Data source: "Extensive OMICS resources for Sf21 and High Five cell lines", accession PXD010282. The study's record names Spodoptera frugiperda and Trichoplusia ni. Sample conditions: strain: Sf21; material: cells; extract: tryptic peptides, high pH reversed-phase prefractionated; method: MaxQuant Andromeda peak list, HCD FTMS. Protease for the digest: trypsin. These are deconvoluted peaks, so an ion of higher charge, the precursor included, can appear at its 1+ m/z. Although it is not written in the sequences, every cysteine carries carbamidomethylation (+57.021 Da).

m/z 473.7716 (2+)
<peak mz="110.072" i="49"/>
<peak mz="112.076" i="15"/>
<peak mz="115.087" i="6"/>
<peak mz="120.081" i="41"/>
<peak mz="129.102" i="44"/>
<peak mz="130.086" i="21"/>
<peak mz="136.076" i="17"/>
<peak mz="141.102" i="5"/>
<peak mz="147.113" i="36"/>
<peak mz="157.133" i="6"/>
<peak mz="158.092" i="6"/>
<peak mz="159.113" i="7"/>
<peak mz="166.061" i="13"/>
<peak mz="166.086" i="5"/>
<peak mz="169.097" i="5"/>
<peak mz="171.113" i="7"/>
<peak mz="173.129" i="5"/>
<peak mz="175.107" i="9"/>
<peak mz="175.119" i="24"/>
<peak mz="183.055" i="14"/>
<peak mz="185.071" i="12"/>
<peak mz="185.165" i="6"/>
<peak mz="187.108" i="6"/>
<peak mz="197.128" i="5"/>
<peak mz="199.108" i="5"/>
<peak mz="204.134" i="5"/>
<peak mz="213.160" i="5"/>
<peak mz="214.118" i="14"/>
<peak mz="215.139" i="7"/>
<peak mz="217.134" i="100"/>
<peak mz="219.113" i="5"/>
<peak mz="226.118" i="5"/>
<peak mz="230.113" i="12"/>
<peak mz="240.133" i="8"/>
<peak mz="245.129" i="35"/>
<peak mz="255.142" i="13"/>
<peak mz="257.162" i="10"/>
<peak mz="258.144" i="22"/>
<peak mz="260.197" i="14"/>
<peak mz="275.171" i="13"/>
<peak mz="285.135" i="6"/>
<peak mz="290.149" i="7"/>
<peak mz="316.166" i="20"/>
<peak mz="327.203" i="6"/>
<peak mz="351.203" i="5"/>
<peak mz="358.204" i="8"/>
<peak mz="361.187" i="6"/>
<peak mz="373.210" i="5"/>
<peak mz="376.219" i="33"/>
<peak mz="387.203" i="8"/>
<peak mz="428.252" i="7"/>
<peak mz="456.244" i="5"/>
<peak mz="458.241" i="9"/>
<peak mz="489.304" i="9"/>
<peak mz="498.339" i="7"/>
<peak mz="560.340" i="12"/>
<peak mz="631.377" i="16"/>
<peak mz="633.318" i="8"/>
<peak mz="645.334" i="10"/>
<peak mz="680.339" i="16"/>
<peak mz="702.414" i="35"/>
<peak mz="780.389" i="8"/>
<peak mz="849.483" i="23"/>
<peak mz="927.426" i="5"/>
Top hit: PFAAALTQK
Reliability: confident, 99%
Next best: none
Mods: none
Precursor mass error: +0.3 ppm
Explained intensity: 61%
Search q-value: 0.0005
Precursor neutral mass: 945.529 Da
Order not fixed by the main ion series: none
Fragment matches:
F immonium: 120.081
y1-H2O: 129.102
y1-NH3: 130.086
y1: 147.113
LT-H2O internal: 197.128
AAA internal: 214.118
LT internal: 215.139
a2: 217.134
FA internal: 219.113
TQ internal: 230.113
b2: 245.129
y2-H2O: 257.162
y2-NH3: 258.144
y2: 275.171
FAA internal: 290.149
b3: 316.166
AAAL internal: 327.203
y3-H2O: 358.204
FAAA internal: 361.187
y3: 376.219
b4: 387.203
b5: 458.241
y4: 489.304
y5: 560.340
y6: 631.377
y7: 702.414
y8: 849.483